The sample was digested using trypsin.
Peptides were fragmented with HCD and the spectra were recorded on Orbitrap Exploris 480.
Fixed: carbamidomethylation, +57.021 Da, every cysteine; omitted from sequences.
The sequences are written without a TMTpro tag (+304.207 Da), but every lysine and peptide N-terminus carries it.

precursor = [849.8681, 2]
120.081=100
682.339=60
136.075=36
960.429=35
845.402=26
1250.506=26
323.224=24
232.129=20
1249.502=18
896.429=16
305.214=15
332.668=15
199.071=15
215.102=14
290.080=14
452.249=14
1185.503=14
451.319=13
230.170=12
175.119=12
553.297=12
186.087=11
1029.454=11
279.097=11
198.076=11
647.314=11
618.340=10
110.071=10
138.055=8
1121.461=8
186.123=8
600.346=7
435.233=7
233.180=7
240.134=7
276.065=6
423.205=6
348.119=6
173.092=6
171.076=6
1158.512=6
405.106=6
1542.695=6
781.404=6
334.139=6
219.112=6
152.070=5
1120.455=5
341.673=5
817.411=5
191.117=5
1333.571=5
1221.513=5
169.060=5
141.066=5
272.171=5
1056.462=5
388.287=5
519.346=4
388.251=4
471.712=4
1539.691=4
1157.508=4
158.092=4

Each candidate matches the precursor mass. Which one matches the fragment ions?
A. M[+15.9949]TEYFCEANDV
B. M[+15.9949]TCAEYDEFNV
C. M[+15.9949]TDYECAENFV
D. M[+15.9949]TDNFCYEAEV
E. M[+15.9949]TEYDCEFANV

E. b and y ions matched: 4 for A, 3 for B, 4 for C, 2 for D and 8 for E.

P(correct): 99%
Labelled peaks:
- imm(F), 120.08
- imm(Y), 136.08
- AN-CO internal, 158.09
- AN internal, 186.09
- FA-CO internal, 191.12
- y2-NH3, 215.10
- FA internal, 219.11
- y2, 232.13
- DC internal, 276.07
- YD internal, 279.10
- CE internal, 290.08
- whole tag, 305.21
- DCE internal, 405.11
- b1, 452.25
- b2, 553.30
- b3-CH4SO, 618.34
- b3, 682.34
- b4-CH4SO, 781.40
- a4, 817.41
- b4, 845.40
- b5-CH4SO, 896.43
- b5, 960.43
- b6-CH4SO, 1056.46
- b6, 1120.46
- b7-CH4SO, 1185.50
- a7, 1221.51
- b7, 1249.50
- b7 M+1, 1250.51